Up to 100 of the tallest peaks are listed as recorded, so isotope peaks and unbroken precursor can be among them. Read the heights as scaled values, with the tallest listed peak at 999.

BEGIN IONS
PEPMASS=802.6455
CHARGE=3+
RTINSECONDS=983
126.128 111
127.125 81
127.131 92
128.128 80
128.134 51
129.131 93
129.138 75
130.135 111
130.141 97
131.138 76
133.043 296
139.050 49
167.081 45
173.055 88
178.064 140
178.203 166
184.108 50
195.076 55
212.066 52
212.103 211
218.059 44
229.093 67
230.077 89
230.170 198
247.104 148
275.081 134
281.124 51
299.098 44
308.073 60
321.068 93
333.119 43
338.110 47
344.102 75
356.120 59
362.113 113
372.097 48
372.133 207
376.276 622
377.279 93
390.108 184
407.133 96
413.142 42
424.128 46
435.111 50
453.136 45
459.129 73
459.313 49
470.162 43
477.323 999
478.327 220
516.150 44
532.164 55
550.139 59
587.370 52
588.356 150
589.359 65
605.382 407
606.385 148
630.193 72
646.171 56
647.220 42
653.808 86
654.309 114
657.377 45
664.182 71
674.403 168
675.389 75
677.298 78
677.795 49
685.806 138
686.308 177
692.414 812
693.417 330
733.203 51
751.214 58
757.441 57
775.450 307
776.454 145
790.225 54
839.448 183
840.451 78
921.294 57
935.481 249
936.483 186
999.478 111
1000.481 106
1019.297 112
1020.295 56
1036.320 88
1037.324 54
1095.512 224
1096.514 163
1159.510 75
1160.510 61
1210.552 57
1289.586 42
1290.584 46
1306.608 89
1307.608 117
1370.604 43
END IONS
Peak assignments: 376.28 y1+ +K(tmt), 477.32 y2+ +T, 605.38 y3+ +Q, 692.41 y4+ +S, 839.45 y5+ +M(ox), 999.48 y6+ +C(cam), 1159.51 y7+ +C(cam), 1370.60 y9+ +PN, 685.81 y9++, 173.06 b2+ +DG, 230.08 b3+ +G, 390.11 b4+ +C(cam), 550.14 b5+ +C(cam), 664.18 b7+ +GG, 751.21 b8+ +S, 1036.32 b11+ +GNN, 459.31 y2-H2O+, 587.37 y3-H2O+, 588.36 y3-NH3+, 674.40 y4-H2O+, 675.39 y4-NH3+, 775.45 y5-CH4SO+, 935.48 y6-CH4SO+, 1095.51 y7-CH4SO+, 1306.61 y9-CH4SO+, 653.81 y9-CH4SO++, 677.30 y9-NH3++, 212.07 b3-H2O+, 372.10 b4-H2O+, 646.17 b7-H2O+, 733.20 b8-H2O+, 790.23 b9-H2O+, 1019.30 b11-NH3+, 362.11 a4+, 184.11 int. NP-CO, 212.10 int. NP, 218.06 int. GC(cam), 229.09 int. NN, 275.08 int. NC(cam), 308.07 int. C(cam)M(ox), 321.07 int. C(cam)C(cam), 372.13 int. PNC(cam), 435.11 int. NC(cam)C(cam), 532.16 int. PNC(cam)C(cam), 133.04 C(cam) immonium, 230.17 whole tag, 126.13 reporter ion, 127.13 reporter ion, 127.13 reporter ion, 128.13 reporter ion, 128.13 reporter ion, 129.13 reporter ion, 129.14 reporter ion, 130.14 reporter ion, 130.14 reporter ion, 131.14 reporter ion, 377.28 y1+ 13C, 478.33 y2+ 13C, 589.36 y3-NH3+ 13C, 606.39 y3+ 13C, 654.31 y9-CH4SO++ 13C, 677.80 y9-NH3++ 13C, 686.31 y9++ 13C, 693.42 y4+ 13C, 776.45 y5-CH4SO+ 13C, 840.45 y5+ 13C, 936.48 y6-CH4SO+ 13C, 1000.48 y6+ 13C, 1020.30 b11-NH3+ 13C, 1037.32 b11+ 13C, 1096.51 y7-CH4SO+ 13C, 1160.51 y7+ 13C, 1307.61 y9-CH4SO+ 13C
Suggested sequence: DGGC(cam)C(cam)GGSGNNPNC(cam)C(cam)M(ox)SQTK(tmt), firm, 99%
Organism: Mus musculus; Neutral mass: 2404.915 Da; Order taken from the database: D1-G2, G9-N11, P12-N13

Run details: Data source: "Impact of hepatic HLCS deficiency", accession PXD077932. The sample was prepared from Mus musculus. Experimental condition: run type: fraction series; material: liver; genotype: Hlcs floxed; time: 24 h fasted; tmt mix: eGFP-injected control and iCre-injected Hlcs liver knockout; fraction: 20. Proteolysis was carried out with trypsin. Which instrument and fragmentation? Orbitrap Fusion Lumos and HCD.